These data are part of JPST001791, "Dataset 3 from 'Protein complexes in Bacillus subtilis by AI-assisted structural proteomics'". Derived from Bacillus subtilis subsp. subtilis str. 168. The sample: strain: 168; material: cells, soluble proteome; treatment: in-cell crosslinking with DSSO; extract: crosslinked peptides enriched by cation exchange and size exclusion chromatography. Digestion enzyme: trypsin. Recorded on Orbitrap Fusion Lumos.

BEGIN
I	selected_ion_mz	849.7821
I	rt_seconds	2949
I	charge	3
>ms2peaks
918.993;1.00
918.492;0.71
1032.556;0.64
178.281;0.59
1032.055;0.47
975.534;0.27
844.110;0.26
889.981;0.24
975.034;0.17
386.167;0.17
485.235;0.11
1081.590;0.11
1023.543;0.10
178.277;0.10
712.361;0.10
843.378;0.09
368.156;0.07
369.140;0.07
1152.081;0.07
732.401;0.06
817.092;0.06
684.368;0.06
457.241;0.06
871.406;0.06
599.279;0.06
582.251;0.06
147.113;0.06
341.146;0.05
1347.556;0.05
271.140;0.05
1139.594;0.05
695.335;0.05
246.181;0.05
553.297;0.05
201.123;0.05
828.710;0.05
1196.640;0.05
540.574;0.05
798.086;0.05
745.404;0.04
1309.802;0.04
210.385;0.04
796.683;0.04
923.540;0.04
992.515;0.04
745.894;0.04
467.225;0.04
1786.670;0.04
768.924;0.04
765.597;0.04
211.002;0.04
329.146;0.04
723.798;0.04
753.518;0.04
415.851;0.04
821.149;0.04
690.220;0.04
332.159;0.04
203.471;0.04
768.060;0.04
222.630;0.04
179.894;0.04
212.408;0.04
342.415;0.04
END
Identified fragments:
147.113: y1
246.181: y2
732.401: y13++
889.981: y16++
918.492: y17++
975.034: y18++
1032.055: y19++
1081.590: y20++
271.140: b3
386.167: b4
485.235: b5
599.279: b6
712.361: b7
745.894: b14++
1023.543: y19-NH3++
368.156: b4-H2O
369.140: b4-NH3
467.225: b5-H2O
582.251: b6-NH3
695.335: b7-NH3
992.515: b19-H2O++
457.241: a5
684.368: a7
844.110: prec-NH3+++
329.146: int. NDV
918.993: y17++ isotope
975.534: y18++ isotope
1032.556: y19++ isotope
Best hit: VGNDVNIGPFAHIRPDSVIGNEVK
How sure: high
Not ruled out: nothing close
Precursor error: +0.1 ppm | Explained intensity: 70% | Bonds covered: 10 of 23 | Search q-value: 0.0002 | Taxon: Bacillus subtilis